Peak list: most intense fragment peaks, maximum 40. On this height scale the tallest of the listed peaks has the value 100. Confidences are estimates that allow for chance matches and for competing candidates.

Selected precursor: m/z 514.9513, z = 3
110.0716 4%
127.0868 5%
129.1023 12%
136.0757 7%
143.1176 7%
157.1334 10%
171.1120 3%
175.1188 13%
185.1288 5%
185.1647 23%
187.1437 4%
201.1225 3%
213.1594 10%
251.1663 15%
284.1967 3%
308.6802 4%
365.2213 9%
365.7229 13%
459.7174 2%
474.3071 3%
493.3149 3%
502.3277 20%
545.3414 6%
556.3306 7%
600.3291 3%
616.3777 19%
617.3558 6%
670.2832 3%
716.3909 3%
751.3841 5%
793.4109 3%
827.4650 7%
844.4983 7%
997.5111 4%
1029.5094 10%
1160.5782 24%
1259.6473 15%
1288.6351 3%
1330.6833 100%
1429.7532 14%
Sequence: IVAVYTQPDRPAGR, probability 50%; or LVAVYTQPDRPAGR, probability 50%
The sequence fits with Ile and with Leu.
Interpreted peaks (top candidate): 1330.6833 y12 | 1160.5782 y10 | 185.1647 a2 | 1259.6473 y11 | 1429.7532 y13 | 175.1188 y1 | 213.1594 b2 | 136.0757 imm. Y | 143.1176 VA-CO internal | 556.3306 y5 | 751.3841 y7-NH3 | 997.5111 y9 | 284.1967 b3 | 171.1120 VA internal

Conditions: Species: Pseudomonas aeruginosa BWHPSA046. Conditions of this sample: strain: PAO1; material: total cell lysate; extract: streptavidin enrichment of desthiobiotin-clicked proteins. The protease here was trypsin. Which instrument? Q Exactive Plus. Where isotope peaks gave a fragment's charge, it was converted to its singly charged m/z.